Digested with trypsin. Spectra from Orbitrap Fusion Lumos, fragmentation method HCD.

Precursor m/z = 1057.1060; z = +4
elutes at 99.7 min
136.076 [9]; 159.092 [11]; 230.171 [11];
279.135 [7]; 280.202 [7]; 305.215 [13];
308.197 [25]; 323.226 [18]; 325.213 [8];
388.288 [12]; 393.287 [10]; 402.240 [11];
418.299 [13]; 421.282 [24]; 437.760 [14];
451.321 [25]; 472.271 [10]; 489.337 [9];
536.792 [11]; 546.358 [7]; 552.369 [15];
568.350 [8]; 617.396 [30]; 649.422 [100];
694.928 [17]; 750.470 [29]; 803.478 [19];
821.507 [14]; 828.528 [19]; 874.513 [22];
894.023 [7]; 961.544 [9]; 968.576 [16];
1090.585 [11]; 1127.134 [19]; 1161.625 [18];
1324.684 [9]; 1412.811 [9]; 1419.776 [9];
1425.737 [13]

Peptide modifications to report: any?
Yes. On the peptide: a TMTpro tag on the N-terminus, a TMTpro tag on K16 and a TMTpro tag on K32.

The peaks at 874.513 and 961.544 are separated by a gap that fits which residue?
The gap equals 87.031 and corresponds to serine (S), which has a residue mass of 87.032.

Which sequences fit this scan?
{"(tmtpro)-LAGAWASEAYTPQGLK(tmtpro)PVSTEAPPIIFATPTK(tmtpro)": "90%"}

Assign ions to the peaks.
- 451.32: y1
- 552.37: y2
- 649.42: y3
- 325.21: y3²⁺
- 750.47: y4
- 821.51: y5
- 968.58: y6
- 694.93: y10²⁺
- 418.30: b1
- 489.34: b2
- 546.36: b3
- 617.40: b4
- 803.48: b5
- 874.51: b6
- 961.54: b7
- 1090.59: b8
- 1161.63: b9
- 1324.68: b10
- 1425.74: b11
- 1127.13: b16²⁺
- 308.20: int(PPI)
- 421.28: int(PPII)
- 568.35: int(PPIIF)
- 828.53: int(PQGLK(tmtpro))
- 136.08: Y immonium
- 159.09: W immonium
- 305.22: cleaved tag

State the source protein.
Cytochrome c oxidase subunit 7A2-like, mitochondrial (Cox7a2l, Q61387), residues 12 to 43.